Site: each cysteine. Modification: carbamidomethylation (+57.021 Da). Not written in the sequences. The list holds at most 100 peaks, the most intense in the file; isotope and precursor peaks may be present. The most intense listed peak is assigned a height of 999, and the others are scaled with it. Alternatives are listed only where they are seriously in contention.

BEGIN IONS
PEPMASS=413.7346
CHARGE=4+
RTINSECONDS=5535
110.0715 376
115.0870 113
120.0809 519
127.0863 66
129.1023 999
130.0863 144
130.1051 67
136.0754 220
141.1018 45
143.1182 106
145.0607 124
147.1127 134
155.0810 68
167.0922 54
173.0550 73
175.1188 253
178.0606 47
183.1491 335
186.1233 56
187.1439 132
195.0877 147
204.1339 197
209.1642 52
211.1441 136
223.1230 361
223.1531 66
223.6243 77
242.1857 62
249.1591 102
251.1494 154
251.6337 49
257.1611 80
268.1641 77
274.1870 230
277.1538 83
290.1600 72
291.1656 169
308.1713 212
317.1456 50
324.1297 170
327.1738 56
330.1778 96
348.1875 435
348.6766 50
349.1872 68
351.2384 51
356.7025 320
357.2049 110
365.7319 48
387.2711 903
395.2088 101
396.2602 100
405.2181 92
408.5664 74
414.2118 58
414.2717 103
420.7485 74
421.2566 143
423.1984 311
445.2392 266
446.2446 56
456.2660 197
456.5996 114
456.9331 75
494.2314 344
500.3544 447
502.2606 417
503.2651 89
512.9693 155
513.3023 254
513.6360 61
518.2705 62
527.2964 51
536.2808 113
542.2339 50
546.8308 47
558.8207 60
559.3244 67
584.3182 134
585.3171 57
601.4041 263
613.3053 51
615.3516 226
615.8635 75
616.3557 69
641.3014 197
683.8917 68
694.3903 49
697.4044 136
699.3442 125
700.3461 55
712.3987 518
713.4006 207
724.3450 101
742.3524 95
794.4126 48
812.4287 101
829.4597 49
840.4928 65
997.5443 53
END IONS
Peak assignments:
- y1 +K, 147.1127
- y2 +G, 204.1339
- y3 +S, 291.1656
- y4 +G, 348.1875
- y5 +P, 445.2392
- y5^2+, 223.1230
- y6 +G, 502.2606
- y6^2+, 251.6337
- y7 +L, 615.3516
- y8 +P, 712.3987
- y8^2+, 356.7025
- y9 +K, 840.4928
- y9^2+, 420.7485
- y11^2+ +YL, 558.8207
- y13^2+ +HL, 683.8917
- y13^3+, 456.2660
- y15^3+ +GI, 512.9693
- b2 +N(deam)G, 173.0550
- b4 +IH, 423.1984
- b5 +L, 536.2808
- b6 +Y, 699.3442
- b7 +L, 812.4287
- y1-18, 129.1023
- y1-17, 130.0863
- y2-18, 186.1233
- y4-18, 330.1778
- y8-18, 694.3903
- b5-18, 518.2705
- b7-18, 794.4126
- a2, 145.0607
- internal GP-28, 127.0863
- internal GP, 155.0810
- internal PL-28, 183.1491
- internal PL, 211.1441
- internal IH-28, 223.1531
- internal LK, 242.1857
- internal LY-28, 249.1591
- internal IH, 251.1494
- internal PLG, 268.1641
- internal LY, 277.1538
- internal GIH, 308.1713
- internal KPLG, 396.2602
- internal HLY, 414.2118
- internal GIHL, 421.2566
- internal IHLY, 527.2964
- imm H, 110.0715
- imm Y, 136.0754
- y1-18 isotope, 130.1051
- y5^2+ isotope, 223.6243
- y4 isotope, 349.1872
- y8^2+ isotope, 357.2049
- y5 isotope, 446.2446
- y13^3+ isotope, 456.5996
- y13^3+ 2nd isotope, 456.9331
- y6 isotope, 503.2651
- y15^3+ isotope, 513.3023
- y15^3+ 2nd isotope, 513.6360
- y11^2+ isotope, 559.3244
- y7 isotope, 616.3557
- b6 isotope, 700.3461
- y8 isotope, 713.4006
What it could be: {"N(deam)GIHLYLKPLGPGSGK": 0.98}
Formula: C76H122N20O21
Calculated mass: 1650.9093 Da
Intensity explained: 63%
Backbone bonds with an ion: 15 of 15
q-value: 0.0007
Organism: Mus musculus
Residues the ladder does not order: none

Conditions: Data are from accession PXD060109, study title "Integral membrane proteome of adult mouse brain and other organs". The origin of the sample is Mus musculus. Recorded for this sample: genotype: wild type; material: intestine; extract: integral membrane fraction (carbonate-extracted); time: adult. Peptides were produced with trypsin as the protease.